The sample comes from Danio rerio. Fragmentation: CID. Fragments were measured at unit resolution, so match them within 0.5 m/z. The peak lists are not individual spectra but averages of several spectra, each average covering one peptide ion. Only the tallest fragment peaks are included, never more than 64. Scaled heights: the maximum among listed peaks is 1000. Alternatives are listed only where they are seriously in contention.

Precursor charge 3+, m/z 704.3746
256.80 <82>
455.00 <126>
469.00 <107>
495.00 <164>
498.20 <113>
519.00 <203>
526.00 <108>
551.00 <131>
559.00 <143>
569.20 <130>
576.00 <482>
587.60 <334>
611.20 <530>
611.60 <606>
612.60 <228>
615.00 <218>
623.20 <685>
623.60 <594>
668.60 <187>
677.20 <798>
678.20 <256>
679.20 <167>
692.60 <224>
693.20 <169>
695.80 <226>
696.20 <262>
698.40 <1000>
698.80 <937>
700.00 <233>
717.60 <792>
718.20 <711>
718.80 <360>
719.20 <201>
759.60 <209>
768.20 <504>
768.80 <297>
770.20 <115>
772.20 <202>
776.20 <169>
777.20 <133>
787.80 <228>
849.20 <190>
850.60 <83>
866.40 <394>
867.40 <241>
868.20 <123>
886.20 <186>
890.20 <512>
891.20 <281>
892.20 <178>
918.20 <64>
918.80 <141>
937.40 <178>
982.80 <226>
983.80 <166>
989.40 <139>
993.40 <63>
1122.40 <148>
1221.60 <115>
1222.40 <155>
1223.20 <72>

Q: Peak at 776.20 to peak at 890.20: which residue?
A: Gap: 114.00 | Match: asparagine (N) | Residue mass: 114.04

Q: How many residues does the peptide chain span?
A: Peptide length = 21 residues.

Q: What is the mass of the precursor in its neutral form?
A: The expression (m/z − 1.00728) × 3 evaluates to 2110.102 Da.

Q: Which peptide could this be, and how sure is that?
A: AGIVNLQGIAGQVNVTGDEQK
Probability: 99%
Close rivals: none in contention

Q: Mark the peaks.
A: 698.40 prec-H2O(3+), 677.20 y6, 717.60 b15(2+), 623.20 y12(2+), 611.60 b13(2+), 890.20 y8, 768.20 b16(2+), 576.00 y5, 866.40 b9, 587.60 y11(2+), 891.20 y8 M+1, 696.20 b7, 867.40 b9 M+1, 787.80 b17-H2O(2+), 982.80 b20(2+) or y19-H2O(2+), 519.00 y4, 772.20 y15(2+), 668.60 b14(2+), 886.20 y17(2+), 937.40 b10, 776.20 y7, 1122.40 b12, 559.00 y10(2+) or y5-NH3, 918.80 b19(2+), 989.40 y9, 455.00 b5, 1221.60 b13, 469.00 b10(2+)